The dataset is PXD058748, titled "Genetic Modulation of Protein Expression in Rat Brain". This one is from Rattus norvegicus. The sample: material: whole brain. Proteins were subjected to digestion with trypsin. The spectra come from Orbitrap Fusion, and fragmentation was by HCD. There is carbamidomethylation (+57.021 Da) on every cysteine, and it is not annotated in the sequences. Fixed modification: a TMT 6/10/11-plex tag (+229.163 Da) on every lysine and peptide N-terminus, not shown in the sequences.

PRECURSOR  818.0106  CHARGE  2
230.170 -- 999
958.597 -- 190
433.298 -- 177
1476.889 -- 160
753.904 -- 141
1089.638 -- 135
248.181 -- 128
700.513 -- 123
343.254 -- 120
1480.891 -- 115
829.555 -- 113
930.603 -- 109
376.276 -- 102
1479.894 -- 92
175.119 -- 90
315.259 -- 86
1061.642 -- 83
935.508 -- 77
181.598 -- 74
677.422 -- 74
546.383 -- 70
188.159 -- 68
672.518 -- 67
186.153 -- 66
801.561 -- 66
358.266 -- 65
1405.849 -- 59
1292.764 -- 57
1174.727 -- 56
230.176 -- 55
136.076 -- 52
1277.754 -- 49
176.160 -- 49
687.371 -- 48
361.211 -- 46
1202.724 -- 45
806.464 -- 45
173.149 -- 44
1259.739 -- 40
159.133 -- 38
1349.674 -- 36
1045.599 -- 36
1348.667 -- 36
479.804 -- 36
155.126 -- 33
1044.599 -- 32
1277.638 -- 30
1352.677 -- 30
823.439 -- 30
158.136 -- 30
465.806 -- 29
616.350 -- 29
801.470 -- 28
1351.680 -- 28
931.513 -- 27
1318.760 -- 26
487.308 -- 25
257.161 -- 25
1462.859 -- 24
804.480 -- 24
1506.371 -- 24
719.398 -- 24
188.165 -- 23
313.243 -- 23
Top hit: LKEEMLGK (0.99)
Modified residues: only the fixed ones
Calculated mass: 1634.0045 Da
Precursor mass error: +1.3 ppm
Intensity explained: 60%
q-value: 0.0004
Protein: Tetratricopeptide repeat domain 1 (Ttc1, A0ABK0LFF9)
Precursor neutral mass: 1634.007 Da
Residues whose order the peaks leave open: none
Peak annotations: 376.28 [y1+] | 433.30 [y2+] | 546.38 [y3+] | 677.42 [y4+] | 806.46 [y5+] | 935.51 [y6+] | 1292.76 [y7+] | 343.25 [b1+] | 700.51 [b2+] | 829.56 [b3+] | 958.60 [b4+] | 479.80 [b4++] | 1089.64 [b5+] | 1202.72 [b6+] | 1259.74 [b7+] | 358.27 [y1-H2O+] | 315.26 [a1+] | 672.52 [a2+] | 801.56 [a3+] | 930.60 [a4+] | 1061.64 [a5+] | 1174.73 [a6+] | 616.35 [int KEE] | 230.17 [tag ion]